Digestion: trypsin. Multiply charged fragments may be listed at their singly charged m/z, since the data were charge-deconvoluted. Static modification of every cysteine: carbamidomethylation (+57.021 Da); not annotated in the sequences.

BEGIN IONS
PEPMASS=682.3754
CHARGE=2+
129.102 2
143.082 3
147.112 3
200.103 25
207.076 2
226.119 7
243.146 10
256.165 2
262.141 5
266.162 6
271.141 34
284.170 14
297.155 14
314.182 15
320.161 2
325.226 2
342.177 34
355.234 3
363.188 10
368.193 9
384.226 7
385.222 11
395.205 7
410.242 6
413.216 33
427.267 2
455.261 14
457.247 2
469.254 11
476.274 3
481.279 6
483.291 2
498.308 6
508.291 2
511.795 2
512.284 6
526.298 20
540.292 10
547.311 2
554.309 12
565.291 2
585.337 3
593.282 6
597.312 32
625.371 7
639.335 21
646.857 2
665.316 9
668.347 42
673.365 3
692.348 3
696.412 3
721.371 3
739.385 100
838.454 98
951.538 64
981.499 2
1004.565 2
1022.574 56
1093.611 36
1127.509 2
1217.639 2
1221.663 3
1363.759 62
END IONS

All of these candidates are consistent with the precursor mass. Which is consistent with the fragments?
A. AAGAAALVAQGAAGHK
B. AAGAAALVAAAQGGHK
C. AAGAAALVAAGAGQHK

C, which is AAGAAALVAAGAGQHK. The counts of b and y ions that match are 23 for A, 23 for B and 25 for C.

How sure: 0.99
Labelled peaks:
y1 +K: 147.112
y2 +H: 284.170
y4 +GQ: 469.254
y5 +A: 540.292
y6 +G: 597.312
y7 +A: 668.347
y8 +A: 739.385
y9 +V: 838.454
y10 +L: 951.538
y10 2+: 476.274
y11 +A: 1022.574
y11 2+: 511.795
y12 +A: 1093.611
y12 2+: 547.311
y14 +GA: 1221.663
y15 2+ +A: 646.857
b2 +AA: 143.082
b3 +G: 200.103
b4 +A: 271.141
b5 +A: 342.177
b6 +A: 413.216
b7 +L: 526.298
b8 +V: 625.371
b9 +A: 696.412
b15: 1217.639
y1-H2O: 129.102
y2-H2O: 266.162
b6-H2O: 395.205
b7-H2O: 508.291
a4: 243.146
a5: 314.182
a6: 385.222
precursor-H2O 2+: 673.365
AAL internal: 256.165
AALV internal: 355.234